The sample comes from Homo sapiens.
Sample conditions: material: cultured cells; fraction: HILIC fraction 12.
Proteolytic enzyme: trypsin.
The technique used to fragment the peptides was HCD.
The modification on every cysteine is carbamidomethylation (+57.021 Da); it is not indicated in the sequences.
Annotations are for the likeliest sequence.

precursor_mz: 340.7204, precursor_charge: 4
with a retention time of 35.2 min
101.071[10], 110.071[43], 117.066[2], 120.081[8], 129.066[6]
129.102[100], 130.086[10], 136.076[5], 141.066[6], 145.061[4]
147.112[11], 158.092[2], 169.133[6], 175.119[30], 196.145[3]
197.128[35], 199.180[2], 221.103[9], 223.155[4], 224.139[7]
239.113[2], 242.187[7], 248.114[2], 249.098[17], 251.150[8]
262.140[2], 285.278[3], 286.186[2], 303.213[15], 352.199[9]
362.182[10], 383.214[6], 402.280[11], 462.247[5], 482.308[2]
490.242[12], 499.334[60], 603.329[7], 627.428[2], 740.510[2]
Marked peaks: a1 = 101.07, imm. H = 110.07, y1-NH3 = 158.09, internal-PV-CO = 169.13, y1 = 175.12, internal-PV = 197.13, internal-HL-CO = 223.16, b2-H2O = 224.14, internal-LK = 242.19, internal-HL = 251.15, y2-NH3 = 286.19, y2 = 303.21, b3-H2O = 352.20, y3 = 402.28, y4-NH3 = 482.31, b4-NH3 = 490.24, y4 = 499.33, b5-NH3 = 603.33, y5 = 627.43, y6 = 740.51
Suggested sequence: QLQHLLKPVKR - 99%
PTMs: none
Monoisotopic mass: 1358.8510 Da
Matched intensity: 56%
Cleavages seen: 6 of 10
Protein: Inositol 1,4,5-trisphosphate-gated calcium channel ITPR3 (ITPR3, Q14573)
Position in protein: 2066-2076
Protein's organism: Homo sapiens